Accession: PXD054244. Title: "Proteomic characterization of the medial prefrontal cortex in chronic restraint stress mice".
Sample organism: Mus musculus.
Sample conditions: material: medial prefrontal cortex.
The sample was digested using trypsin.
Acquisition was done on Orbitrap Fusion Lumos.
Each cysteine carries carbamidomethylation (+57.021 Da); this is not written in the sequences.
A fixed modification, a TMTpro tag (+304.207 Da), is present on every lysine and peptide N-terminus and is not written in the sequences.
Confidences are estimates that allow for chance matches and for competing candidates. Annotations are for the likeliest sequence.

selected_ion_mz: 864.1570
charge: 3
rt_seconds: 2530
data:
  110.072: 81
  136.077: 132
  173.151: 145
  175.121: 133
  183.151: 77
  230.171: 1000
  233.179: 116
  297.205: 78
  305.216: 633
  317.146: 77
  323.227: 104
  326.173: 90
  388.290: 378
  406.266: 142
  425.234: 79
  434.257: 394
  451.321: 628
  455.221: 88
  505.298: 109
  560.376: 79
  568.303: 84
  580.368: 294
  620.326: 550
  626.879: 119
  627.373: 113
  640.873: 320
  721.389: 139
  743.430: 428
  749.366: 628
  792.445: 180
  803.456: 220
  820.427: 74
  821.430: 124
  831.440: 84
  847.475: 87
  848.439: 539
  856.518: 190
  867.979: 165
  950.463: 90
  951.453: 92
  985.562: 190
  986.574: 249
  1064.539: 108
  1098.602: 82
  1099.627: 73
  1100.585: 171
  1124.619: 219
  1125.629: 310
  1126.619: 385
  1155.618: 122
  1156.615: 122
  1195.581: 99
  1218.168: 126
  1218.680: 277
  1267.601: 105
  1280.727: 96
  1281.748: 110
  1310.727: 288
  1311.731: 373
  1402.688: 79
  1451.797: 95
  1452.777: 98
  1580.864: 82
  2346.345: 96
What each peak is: 451.321 y1, 580.368 y2, 743.430 y3, 856.518 y4, 985.562 y5, 1100.585 y6, 1310.727 y8, 434.257 b1, 505.298 b2, 620.326 b3, 749.366 b4, 848.439 b5, 1280.727 b6, 640.873 b6 2+, 803.456 b9 2+, 867.979 b10 2+, 406.266 a1, 326.173 internal PLD, 568.303 internal PLDEL, 136.077 Y immonium, 305.216 tag ion, 1311.731 y8 isotope
Match: EADEVKPLDELYEK
Estimated probability: 99%
PTMs: only the fixed ones | Chemical formula: C98[13C]21H191N19[15N]6O37 | Calculated monoisotopic mass: 2589.4359 Da | Mass error: +5.1 ppm | Cleavages seen: 12 of 13 | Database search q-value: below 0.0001 | Species: Mus musculus | Order not shown by the fragments: P7-L8